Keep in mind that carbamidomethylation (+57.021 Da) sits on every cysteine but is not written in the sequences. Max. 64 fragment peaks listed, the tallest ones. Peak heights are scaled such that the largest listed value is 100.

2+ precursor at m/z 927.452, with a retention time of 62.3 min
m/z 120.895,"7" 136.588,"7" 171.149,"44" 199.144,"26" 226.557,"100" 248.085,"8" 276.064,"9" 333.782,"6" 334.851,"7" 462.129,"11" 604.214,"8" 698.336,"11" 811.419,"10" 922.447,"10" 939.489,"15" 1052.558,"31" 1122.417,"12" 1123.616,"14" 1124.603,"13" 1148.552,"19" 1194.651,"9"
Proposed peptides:
- VVADCDAALQLDSSYVK: probable, 90%
PTMs: only the fixed ones | Calculated monoisotopic mass: 1852.8877 Da | Matched intensity: 50% | Stretches of unproven order: A3-D6, D12-K17
Assignments:
a2+: 171.149
b2+: 199.144
int. DC: 276.064
int. ADCD: 462.129
y6+: 698.336
y7+: 811.419
y8-NH3+: 922.447
y8+: 939.489
y9+: 1052.558
y10+: 1123.616
y11+: 1194.651

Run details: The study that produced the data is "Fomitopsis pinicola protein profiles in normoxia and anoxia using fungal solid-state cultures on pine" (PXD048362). Taxon: Fomitopsis pinicola. Digest: trypsin. The measurements were made on Orbitrap Exploris 480.